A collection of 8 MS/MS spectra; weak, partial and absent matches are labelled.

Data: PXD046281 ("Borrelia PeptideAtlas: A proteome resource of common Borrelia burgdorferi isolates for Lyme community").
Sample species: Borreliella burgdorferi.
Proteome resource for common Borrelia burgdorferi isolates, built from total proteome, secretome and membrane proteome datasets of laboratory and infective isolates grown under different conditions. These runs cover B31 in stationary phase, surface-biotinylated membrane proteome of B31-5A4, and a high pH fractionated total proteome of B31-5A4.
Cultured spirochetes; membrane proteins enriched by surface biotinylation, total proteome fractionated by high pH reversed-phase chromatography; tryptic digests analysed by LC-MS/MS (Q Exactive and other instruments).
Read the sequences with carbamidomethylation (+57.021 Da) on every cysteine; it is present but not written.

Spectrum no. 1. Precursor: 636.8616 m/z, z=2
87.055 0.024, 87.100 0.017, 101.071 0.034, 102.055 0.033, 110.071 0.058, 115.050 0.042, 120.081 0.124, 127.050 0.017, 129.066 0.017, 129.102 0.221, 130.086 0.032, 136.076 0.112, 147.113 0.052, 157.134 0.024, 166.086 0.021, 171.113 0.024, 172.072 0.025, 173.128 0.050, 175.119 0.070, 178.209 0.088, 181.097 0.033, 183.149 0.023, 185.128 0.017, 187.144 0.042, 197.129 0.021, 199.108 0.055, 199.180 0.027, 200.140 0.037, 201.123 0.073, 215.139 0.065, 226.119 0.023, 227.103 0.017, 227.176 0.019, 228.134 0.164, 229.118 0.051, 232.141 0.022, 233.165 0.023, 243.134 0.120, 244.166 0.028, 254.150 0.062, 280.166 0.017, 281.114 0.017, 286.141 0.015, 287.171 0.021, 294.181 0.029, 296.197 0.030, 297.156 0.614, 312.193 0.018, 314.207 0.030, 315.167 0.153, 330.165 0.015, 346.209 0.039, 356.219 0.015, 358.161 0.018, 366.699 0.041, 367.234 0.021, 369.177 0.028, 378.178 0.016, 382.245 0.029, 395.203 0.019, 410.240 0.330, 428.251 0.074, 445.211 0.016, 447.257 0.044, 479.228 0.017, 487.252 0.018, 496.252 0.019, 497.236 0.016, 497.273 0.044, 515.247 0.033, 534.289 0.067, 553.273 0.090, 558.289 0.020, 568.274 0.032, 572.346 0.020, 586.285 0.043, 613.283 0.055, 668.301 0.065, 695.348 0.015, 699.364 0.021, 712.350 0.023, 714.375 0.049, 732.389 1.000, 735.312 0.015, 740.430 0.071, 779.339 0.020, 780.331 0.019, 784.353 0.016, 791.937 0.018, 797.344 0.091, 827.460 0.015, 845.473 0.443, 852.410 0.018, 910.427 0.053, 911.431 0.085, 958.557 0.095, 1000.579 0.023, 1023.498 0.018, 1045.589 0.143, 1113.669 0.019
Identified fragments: 129.102 y1-H2O; 130.086 y1-NH3; 147.113 y1; 200.140 y2-H2O; 201.123 y2-NH3; 286.141 int(PTS); 294.181 int(IPT-H2O); 296.197 int(LSI-H2O); 312.193 int(IPT); 314.207 int(LSI); 346.209 y4; 366.699 y8²⁺; 447.257 y5; 515.247 int(PTSTGA); 534.289 y6; 714.375 y8-H2O; 732.389 y8; 827.460 y9-H2O; 845.473 y9; 958.557 y10; 1045.589 y11
Peptide: [Acetyl]-ALSIIPTSTGAAK selected as M+1
ID confidence: 0.90
Other contenders: nothing close

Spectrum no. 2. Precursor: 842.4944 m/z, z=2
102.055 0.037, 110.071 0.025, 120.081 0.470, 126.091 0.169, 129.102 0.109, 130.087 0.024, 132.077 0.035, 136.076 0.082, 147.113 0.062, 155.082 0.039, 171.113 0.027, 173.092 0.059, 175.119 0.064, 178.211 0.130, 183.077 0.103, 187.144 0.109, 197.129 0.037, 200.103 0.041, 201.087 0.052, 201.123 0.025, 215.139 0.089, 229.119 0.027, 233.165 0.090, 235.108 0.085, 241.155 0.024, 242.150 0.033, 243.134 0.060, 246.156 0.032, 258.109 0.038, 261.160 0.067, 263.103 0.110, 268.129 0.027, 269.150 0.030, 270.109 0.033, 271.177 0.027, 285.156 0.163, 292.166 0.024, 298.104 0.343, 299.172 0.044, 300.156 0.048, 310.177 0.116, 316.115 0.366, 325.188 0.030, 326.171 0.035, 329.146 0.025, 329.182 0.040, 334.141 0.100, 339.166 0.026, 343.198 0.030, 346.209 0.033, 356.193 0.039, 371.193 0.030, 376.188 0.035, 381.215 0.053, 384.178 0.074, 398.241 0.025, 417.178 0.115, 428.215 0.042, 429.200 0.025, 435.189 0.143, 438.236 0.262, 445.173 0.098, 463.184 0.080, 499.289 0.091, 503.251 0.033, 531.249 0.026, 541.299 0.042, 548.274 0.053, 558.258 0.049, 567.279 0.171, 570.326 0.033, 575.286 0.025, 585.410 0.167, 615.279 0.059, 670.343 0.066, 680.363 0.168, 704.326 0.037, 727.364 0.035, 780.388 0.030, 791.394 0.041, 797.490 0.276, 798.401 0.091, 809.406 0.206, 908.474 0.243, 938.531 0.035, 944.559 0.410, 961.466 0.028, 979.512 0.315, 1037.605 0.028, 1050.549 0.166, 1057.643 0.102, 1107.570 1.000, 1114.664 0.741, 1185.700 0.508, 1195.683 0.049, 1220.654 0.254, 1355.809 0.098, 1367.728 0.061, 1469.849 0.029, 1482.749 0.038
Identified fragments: 120.081 imm F; 126.091 imm K(ac)-NH3; 175.119 y1; 187.144 a2; 197.129 b2-H2O; 215.139 b2; 242.150 int(AGI); 246.156 y2; 299.172 int(K[Acetyl]AG); 326.171 int(PDL); 329.182 b3; 356.193 int(NK[Acetyl]A); 398.241 int(LNK[Acetyl]); 499.289 b4; 570.326 b5; 585.410 y5; 797.490 y7; 944.559 y8; 1057.643 y9; 1114.664 y10; 1185.700 y11; 1355.809 y12; 1469.849 y13
Peptide: TLNK[Acetyl]AGIFPDLIIAR
ID confidence: 0.60
Other contenders: [Acetyl]-TLNKAGIFPDLIIAR (confidence 0.40)
Same sequence; the site is what is uncertain.

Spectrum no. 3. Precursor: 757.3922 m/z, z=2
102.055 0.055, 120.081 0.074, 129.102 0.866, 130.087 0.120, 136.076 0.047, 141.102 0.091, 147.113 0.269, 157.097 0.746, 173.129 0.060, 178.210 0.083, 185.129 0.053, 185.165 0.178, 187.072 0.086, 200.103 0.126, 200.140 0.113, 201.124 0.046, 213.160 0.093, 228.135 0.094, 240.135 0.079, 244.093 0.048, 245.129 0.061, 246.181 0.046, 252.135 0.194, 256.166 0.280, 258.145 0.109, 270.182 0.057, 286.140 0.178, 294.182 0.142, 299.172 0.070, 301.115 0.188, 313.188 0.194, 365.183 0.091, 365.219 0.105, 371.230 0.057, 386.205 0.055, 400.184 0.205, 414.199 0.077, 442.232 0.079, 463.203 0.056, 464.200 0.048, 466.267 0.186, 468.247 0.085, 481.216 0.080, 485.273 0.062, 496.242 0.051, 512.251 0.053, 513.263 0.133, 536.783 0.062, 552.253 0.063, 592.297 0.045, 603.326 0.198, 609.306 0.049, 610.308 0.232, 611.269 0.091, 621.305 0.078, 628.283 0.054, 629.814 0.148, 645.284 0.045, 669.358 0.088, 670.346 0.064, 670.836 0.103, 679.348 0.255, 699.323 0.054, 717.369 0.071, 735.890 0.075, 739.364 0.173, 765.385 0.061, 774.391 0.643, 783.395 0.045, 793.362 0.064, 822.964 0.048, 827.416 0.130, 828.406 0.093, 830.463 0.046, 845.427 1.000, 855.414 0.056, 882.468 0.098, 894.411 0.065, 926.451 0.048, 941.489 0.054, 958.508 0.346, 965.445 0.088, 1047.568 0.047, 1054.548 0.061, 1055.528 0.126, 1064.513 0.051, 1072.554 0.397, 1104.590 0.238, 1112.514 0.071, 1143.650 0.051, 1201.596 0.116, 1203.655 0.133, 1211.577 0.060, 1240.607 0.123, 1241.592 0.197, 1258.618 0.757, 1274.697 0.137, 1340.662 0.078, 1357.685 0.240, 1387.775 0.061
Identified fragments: 102.055 imm E; 120.081 imm F; 129.102 y1-H2O; 130.087 y1-NH3; 147.113 y1; 157.097 int(VG); 185.129 int(LA); 187.072 int(GE); 200.140 int(NL-CO); 228.135 int(NL); 244.093 int(EN); 286.140 int(VGE); 294.182 y2; 299.172 int(NLA); 301.115 int(GEN); 365.219 y3; 400.184 int(VGEN); 414.199 int(GENL); 466.267 y4; 536.783 y10²⁺; 592.297 y11-H2O²⁺; 603.326 y5; 610.308 b12²⁺; 621.305 y12-NH3²⁺; 629.814 y12²⁺; 670.346 y13-H2O²⁺; 670.836 y13-NH3²⁺; 679.348 y13²⁺; 717.369 y6; 774.391 y7; 827.416 y8-H2O; 828.406 y8-NH3; 845.427 y8; 941.489 y9-NH3; 958.508 y9; 1054.548 y10-H2O; 1055.528 y10-NH3; 1072.554 y10; 1201.596 y11; 1240.607 y12-H2O; 1241.592 y12-NH3; 1258.618 y12; 1340.662 y13-NH3; 1357.685 y13
Peptide: [Acetyl]-IVGENLAGNHTAFK selected as M+1
ID confidence: 0.90
Other contenders: nothing close

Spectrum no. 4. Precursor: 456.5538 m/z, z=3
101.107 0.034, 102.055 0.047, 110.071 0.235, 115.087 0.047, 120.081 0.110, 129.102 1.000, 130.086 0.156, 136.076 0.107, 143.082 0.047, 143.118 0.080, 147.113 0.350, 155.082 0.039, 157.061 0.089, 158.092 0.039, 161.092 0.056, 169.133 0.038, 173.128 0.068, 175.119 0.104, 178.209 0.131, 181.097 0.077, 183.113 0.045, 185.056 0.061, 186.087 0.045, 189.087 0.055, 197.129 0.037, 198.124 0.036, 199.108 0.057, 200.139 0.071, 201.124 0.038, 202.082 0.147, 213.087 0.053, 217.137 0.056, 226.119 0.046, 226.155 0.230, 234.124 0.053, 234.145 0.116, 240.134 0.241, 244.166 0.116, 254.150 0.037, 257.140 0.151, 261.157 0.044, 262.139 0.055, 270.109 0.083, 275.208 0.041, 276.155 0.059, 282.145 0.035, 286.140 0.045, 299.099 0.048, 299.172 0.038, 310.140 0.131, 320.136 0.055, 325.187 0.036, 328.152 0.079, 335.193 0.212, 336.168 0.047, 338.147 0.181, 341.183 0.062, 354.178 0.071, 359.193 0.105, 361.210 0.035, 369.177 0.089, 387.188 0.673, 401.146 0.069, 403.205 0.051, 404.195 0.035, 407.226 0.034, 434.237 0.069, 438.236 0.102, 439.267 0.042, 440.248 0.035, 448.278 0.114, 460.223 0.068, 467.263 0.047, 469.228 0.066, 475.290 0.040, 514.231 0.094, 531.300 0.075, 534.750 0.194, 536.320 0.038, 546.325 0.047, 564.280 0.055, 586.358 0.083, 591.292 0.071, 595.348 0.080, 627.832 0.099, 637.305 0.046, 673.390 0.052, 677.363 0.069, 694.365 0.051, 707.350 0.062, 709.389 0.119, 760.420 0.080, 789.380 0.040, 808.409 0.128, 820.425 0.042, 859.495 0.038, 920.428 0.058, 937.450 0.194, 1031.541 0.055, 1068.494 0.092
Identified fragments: no assignments
Peptide: unidentified

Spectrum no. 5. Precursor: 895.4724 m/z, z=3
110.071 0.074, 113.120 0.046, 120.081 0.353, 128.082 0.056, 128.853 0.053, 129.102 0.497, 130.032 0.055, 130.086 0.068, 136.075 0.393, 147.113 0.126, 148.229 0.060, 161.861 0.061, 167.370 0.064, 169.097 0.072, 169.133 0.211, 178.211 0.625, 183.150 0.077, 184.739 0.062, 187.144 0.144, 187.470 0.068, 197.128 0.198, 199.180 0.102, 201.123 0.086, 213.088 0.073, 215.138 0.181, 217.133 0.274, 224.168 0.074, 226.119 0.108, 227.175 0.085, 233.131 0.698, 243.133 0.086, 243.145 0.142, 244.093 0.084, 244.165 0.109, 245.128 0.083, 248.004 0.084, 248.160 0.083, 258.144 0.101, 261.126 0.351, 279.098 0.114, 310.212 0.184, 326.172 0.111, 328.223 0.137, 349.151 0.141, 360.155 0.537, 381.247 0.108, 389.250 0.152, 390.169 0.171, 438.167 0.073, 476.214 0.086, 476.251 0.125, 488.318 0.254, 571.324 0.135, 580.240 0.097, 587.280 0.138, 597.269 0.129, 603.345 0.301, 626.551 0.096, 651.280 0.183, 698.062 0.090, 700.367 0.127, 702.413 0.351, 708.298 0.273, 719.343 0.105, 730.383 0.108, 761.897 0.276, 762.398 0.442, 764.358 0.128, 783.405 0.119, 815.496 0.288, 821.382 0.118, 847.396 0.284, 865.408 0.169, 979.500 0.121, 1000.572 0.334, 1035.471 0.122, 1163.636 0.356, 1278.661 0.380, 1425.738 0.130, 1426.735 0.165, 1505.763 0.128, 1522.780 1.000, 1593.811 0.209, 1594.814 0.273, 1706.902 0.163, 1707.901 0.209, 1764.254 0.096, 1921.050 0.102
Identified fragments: 120.081 imm F; 129.102 y1-H2O; 130.086 y1-NH3; 136.075 imm Y; 147.113 y1; 169.097 int(AP); 187.144 int(LT-CO); 197.128 b2-CH4SO; 199.180 int(IL-CO); 215.138 int(LT); 217.133 int(PF-CO); 227.175 int(IL); 233.131 a2; 243.133 int(LE); 243.145 int(NK); 244.093 int(EN); 245.128 int(PF); 261.126 b2; 279.098 int(DY); 310.212 int(LTI-H2O); 326.172 b3-CH4SO; 328.223 int(LTI); 349.151 int(YGQ); 360.155 int(PFD); 389.250 y3; 390.169 b3; 476.251 int(NFLT); 488.318 y4; 580.240 int(PFDYG); 587.280 b5-CH4SO; 603.345 y5; 651.280 b5; 700.367 b6-CH4SO; 702.413 y6; 708.298 int(PFDYGQ); 761.897 y13²⁺; 762.398 y13²⁺ isotope; 764.358 b6; 815.496 y7; 847.396 b7-H2O; 865.408 b7; 1000.572 y9; 1163.636 y10; 1278.661 y11; 1425.738 y12; 1426.735 y12 isotope; 1505.763 y13-NH3; 1522.780 y13; 1593.811 y14; 1594.814 y14 isotope; 1706.902 y15; 1707.901 y15 isotope; 1921.050 y17
Peptide: M[Oxidation]LENFLTILAPFDYGQIVDVNKK
ID confidence: 0.99
Other contenders: nothing close

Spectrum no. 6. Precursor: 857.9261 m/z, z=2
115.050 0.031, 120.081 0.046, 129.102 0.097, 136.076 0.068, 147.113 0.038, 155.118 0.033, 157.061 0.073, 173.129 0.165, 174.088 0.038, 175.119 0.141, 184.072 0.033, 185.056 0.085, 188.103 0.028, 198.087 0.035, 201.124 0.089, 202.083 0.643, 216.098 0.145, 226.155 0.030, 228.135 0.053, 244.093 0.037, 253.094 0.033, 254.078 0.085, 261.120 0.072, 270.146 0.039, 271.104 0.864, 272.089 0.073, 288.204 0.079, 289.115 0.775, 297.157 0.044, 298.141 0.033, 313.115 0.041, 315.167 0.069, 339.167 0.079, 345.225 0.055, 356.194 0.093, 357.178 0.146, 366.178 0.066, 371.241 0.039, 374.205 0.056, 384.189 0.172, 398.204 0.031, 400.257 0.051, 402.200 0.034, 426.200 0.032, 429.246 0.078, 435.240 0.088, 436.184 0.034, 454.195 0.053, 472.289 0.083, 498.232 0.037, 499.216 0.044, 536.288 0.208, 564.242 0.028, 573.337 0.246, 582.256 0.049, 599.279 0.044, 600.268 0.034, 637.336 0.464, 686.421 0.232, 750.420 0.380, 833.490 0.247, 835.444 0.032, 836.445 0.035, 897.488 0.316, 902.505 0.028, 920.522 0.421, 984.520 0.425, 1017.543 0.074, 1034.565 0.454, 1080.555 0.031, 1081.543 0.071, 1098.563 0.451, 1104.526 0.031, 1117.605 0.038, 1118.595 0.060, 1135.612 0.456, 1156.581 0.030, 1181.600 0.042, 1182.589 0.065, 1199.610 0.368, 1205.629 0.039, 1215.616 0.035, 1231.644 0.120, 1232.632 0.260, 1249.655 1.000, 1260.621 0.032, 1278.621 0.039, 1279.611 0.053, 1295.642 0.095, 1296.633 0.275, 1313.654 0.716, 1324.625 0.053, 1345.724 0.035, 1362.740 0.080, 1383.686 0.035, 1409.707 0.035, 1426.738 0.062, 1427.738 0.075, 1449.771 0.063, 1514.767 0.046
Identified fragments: 120.081 imm F; 173.129 int(SI-CO); 174.088 a2; 175.119 y1; 184.072 b2-H2O; 185.056 b2-NH3; 188.103 int(NT-CO); 198.087 int(NT-H2O); 201.124 int(SI); 202.083 b2; 216.098 int(NT); 228.135 int(IN); 261.120 a3; 271.104 b3-H2O; 272.089 b3-NH3; 288.204 y2; 289.115 b3; 297.157 int(NSI-H2O); 315.167 int(NSI); 371.241 y3-CH4SO; 374.205 a4; 384.189 b4-H2O; 402.200 b4; 435.240 y3; 472.289 y4-CH4SO; 498.232 b5-H2O; 499.216 b5-NH3; 536.288 y4; 573.337 y5-CH4SO; 599.279 b6-H2O; 600.268 b6-NH3; 637.336 y5; 686.421 y6-CH4SO; 750.420 y6; 833.490 y7-CH4SO; 897.488 y7; 920.522 y8-CH4SO; 984.520 y8; 1034.565 y9-CH4SO; 1080.555 y9-H2O; 1081.543 y9-NH3; 1098.563 y9; 1135.612 y10-CH4SO; 1181.600 y10-H2O; 1182.589 y10-NH3; 1199.610 y10; 1249.655 y11-CH4SO; 1295.642 y11-H2O; 1296.633 y11-NH3; 1313.654 y11; 1362.740 y12-CH4SO; 1409.707 y12-NH3; 1426.738 y12; 1427.738 y12 isotope; 1449.771 y13-CH4SO
Peptide: SNSINTNSFLTTM[Oxidation]IR
ID confidence: 0.99
Other contenders: nothing close

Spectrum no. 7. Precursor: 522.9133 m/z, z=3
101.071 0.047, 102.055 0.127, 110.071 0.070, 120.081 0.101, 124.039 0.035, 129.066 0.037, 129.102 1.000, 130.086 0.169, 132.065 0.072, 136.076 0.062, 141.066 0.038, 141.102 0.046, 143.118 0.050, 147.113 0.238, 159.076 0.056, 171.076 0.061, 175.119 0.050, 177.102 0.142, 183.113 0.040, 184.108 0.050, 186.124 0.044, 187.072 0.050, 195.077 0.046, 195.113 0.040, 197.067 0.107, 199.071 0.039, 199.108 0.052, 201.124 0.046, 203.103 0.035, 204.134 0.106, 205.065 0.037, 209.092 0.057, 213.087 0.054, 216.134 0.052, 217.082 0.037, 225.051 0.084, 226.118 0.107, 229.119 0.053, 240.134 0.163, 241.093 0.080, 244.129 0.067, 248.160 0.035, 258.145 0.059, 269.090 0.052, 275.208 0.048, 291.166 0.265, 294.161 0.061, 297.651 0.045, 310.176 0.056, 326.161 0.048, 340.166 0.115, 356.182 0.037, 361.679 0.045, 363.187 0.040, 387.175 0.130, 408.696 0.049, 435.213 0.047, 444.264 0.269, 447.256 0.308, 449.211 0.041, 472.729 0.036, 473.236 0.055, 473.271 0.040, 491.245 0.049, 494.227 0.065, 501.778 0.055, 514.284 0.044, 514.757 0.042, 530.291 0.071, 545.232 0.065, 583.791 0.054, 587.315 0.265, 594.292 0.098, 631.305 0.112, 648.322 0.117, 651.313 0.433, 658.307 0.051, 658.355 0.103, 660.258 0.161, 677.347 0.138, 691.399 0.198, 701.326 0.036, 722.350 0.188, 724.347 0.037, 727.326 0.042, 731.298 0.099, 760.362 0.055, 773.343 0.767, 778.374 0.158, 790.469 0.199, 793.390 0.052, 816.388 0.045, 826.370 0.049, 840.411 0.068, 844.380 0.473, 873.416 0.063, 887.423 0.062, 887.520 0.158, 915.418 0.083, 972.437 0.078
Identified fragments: 129.102 y1-H2O; 130.086 y1-NH3; 147.113 y1; 184.108 b3-H2O²⁺; 186.124 y2-H2O; 201.124 a2; 204.134 y2; 226.118 int(GVS-H2O); 229.119 b2; 244.129 int(GVS); 291.166 y3; 294.161 y7-CH4SO²⁺; 297.651 y6²⁺; 326.161 y7²⁺; 361.679 y8²⁺; 387.175 b7²⁺; 447.256 y5; 449.211 b9-H2O²⁺; 530.291 y6-CH4SO; 587.315 y7-CH4SO; 594.292 y6; 651.313 y7; 658.355 y8-CH4SO; 722.350 y8; 773.343 b7; 793.390 y9; 816.388 a8; 826.370 b8-H2O; 844.380 b8; 887.423 a9; 915.418 b9; 972.437 b10
Peptide: IN[Deamidated]RASDDAAGM[Oxidation]GVSGK selected as M+1
ID confidence: 0.99
Other contenders: nothing close

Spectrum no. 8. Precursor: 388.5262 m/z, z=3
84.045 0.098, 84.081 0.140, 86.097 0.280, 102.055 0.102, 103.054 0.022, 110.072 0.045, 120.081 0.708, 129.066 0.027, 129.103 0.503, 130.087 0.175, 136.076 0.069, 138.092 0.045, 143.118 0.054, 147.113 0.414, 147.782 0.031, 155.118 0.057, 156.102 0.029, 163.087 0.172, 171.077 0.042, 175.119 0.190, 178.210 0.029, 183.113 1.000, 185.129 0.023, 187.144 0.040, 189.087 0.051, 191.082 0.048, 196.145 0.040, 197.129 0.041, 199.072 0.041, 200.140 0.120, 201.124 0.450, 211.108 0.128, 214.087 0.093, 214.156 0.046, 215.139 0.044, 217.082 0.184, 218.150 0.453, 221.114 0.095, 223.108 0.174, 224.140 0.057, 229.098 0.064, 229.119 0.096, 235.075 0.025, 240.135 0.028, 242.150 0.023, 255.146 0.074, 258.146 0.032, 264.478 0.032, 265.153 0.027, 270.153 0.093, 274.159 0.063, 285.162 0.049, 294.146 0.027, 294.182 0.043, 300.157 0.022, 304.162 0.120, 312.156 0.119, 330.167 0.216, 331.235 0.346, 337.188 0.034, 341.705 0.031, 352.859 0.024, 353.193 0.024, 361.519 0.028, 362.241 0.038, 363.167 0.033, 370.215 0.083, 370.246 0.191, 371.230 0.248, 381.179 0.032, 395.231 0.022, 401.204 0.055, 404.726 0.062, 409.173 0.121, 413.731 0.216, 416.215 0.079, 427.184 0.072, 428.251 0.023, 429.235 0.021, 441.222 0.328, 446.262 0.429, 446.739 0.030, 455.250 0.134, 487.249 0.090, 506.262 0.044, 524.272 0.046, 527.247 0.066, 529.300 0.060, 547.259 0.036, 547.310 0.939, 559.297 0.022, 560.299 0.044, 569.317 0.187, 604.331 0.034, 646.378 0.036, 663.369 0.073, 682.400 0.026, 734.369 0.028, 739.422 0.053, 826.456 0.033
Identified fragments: 84.045 imm E-H2O; 84.081 imm K-NH3; 86.097 imm L/I; 102.055 imm E; 110.072 imm H; 120.081 imm F; 175.119 y1; 221.114 y3²⁺; 240.135 int(SGL-H2O); 258.146 int(SGL); 285.162 y4²⁺; 304.162 y2; 341.705 y5²⁺; 370.215 y6²⁺; 404.726 y7-H2O²⁺; 413.731 y7²⁺; 441.222 y3; 455.250 y8-CH4SO²⁺; 487.249 y8²⁺; 569.317 y4; 682.400 y5; 739.422 y6; 826.456 y7
Peptide: [Acetyl]-FM[Oxidation]SGLKHER selected as M+1
ID confidence: 0.90
Other contenders: nothing close